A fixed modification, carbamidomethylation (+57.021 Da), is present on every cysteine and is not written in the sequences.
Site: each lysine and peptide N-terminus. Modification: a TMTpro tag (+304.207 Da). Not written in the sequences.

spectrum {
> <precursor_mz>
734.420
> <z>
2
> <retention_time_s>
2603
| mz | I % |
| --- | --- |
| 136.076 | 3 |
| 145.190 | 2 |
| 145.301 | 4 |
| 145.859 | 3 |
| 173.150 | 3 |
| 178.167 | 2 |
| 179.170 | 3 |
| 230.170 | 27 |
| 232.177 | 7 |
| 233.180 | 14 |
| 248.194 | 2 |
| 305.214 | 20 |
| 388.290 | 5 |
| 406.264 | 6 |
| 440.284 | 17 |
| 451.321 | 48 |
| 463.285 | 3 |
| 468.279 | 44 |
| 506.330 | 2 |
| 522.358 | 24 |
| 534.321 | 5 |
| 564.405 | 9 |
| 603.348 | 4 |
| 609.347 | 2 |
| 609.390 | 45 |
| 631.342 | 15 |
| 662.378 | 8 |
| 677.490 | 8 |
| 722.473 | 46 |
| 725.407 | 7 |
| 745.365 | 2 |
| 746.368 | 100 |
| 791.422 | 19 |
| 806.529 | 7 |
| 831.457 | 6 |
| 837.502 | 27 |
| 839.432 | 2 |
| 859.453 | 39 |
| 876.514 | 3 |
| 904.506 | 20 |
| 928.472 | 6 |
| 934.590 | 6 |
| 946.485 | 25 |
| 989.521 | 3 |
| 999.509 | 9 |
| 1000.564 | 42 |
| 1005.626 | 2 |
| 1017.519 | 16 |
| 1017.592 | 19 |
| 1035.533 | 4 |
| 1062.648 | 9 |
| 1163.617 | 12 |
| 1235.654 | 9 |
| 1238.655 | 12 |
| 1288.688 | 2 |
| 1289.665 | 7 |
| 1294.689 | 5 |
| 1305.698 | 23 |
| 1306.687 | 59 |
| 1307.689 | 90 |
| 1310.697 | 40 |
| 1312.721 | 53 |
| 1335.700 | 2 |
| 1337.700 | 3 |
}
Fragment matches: y(1) +K at 451.321 | y(5) at 837.502 | y(6) +Y at 1000.564 | b(1) +Y at 468.279 | b(2) +Y at 631.342 | b(6) at 1017.519 | b(6)-H2O at 999.509 | a(1) at 440.284 | a(2) at 603.348 | a(6) at 989.521 | Y immonium at 136.076 | whole tag at 305.214
Sequence: YYGLDTK - 0.60

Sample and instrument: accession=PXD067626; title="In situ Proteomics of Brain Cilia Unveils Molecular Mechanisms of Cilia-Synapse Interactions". Derived from Mus musculus. Recorded for this sample: extract: streptavidin-enriched biotinylated proteins; fraction: fraction 6. Peptides were generated by digestion with trypsin. These are HCD spectra.